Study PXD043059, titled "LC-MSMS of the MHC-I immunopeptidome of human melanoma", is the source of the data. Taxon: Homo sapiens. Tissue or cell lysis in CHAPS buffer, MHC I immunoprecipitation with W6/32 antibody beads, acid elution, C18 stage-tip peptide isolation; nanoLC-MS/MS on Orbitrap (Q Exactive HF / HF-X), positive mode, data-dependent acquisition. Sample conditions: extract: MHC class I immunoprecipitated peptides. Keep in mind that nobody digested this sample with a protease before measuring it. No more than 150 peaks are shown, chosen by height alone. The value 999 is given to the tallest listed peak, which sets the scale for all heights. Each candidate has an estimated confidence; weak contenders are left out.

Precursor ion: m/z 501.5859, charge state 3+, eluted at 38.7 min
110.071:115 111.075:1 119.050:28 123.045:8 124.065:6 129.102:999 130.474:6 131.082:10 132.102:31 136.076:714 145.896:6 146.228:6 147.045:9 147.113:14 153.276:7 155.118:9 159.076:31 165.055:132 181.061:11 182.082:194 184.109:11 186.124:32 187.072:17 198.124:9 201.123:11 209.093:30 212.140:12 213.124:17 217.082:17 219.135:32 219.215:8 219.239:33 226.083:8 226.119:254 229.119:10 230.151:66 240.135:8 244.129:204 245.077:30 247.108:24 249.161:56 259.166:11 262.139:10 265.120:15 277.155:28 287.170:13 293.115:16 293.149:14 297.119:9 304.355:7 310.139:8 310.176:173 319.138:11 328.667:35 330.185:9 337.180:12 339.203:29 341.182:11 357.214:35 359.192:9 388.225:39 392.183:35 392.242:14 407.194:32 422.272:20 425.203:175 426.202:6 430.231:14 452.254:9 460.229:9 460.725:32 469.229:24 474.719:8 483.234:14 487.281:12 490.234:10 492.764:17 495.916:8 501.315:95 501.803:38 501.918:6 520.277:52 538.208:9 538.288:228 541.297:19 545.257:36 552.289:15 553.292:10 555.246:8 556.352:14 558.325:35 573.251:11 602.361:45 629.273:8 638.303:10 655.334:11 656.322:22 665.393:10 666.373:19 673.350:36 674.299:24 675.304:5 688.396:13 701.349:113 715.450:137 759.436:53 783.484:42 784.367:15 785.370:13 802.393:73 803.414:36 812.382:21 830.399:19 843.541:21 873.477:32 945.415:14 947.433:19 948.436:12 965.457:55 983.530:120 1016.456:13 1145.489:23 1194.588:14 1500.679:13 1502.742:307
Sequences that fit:
  KTKEADEYLDKY [high, 99%]
Modified residues: none
Precursor error: +3.9 ppm
Matched intensity: 44%
Cleavages seen: 10 of 11
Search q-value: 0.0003
Measured neutral mass: 1501.736 Da
Residues whose order the peaks leave open: K1-T2
Labelled peaks:
ion	m/z
y1	182.082
y2	310.176
y3	425.203
y4	538.288
y5	701.349
y6	830.399
y7	945.415
y8	1016.456
y9	1145.489
y9(2+)	573.251
b2	230.151
b4	487.281
b5	558.325
b6	673.350
b6(2+)	337.180
b7	802.393
b8	965.457
b8(2+)	483.234
y2-NH3	293.149
y3-H2O	407.194
y4-H2O	520.277
y6-H2O	812.382
b2-H2O	212.140
b2-NH3	213.124
b5-NH3	541.297
b6-H2O	655.334
b6-NH3	656.322
b6-NH3(2+)	328.667
b8-H2O	947.433
b8-NH3(2+)	474.719
precursor-NH3(3+)	495.916
precursor	1502.742
internal TKE-H2O	341.182
internal LDK	357.214
internal TKE	359.192
internal YLD	392.183
internal TKEA	430.231
Y immonium	136.076
b8-H2O 13C	948.436
Looks chimeric with: TGKIRVQSL [z=2] - y1 132.102, b2 159.076, y2 219.135, b3 287.170, y5 602.361, y6 715.450, b7 783.484, y7 843.541